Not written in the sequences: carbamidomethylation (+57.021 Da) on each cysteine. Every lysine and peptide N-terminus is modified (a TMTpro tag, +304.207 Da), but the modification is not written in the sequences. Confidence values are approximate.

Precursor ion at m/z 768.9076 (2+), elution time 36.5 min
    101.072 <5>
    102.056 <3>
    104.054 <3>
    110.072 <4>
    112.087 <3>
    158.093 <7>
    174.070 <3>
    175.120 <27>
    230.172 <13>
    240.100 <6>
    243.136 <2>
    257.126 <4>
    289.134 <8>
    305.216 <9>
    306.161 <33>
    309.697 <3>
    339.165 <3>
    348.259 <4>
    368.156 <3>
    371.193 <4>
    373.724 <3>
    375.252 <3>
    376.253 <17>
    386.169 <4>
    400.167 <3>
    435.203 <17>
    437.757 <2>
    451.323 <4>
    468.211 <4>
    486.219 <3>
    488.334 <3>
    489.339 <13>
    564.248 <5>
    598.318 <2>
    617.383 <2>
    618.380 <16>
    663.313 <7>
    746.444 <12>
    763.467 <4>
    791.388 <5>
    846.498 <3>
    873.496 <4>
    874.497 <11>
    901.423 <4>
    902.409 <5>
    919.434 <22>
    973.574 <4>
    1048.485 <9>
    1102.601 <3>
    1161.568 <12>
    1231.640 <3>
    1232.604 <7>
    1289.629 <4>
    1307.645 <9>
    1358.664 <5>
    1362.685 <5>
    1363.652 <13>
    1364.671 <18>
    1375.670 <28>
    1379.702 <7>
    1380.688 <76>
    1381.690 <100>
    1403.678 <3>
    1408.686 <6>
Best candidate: ALEQQVEEMR
Match probability: 99%
Alternatives: none in contention
Mass error: +4.4 ppm
Matched intensity: 44%
Cleavages seen: 9 of 9
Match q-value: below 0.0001
Taxon: Mus musculus
Assigned peaks:
imm Q 101.072
imm E 102.056
imm M 104.054
imm R-NH3 112.087
y1-NH3+ 158.093
y1+ 175.120
y2-NH3+ 289.134
tag ion 305.216
y2+ 306.161
a1+ 348.259
internal EQQ-H2O 368.156
internal LEQ 371.193
b1+ 376.253
internal EQQ 386.169
y3+ 435.203
internal QVEE 486.219
b2+ 489.339
y4+ 564.248
b3+ 618.380
y5+ 663.313
b4+ 746.444
b5+ 874.497
y7-H2O+ 901.423
y7-NH3+ 902.409
y7+ 919.434
b6+ 973.574
y8+ 1048.485
b7+ 1102.601
y9+ 1161.568
b8+ 1231.640
b9+ 1362.685

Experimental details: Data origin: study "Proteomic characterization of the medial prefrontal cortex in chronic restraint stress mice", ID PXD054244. The sample was sourced from Mus musculus. The sample: material: medial prefrontal cortex. The digesting enzyme was trypsin. MS instrument: Orbitrap Fusion Lumos.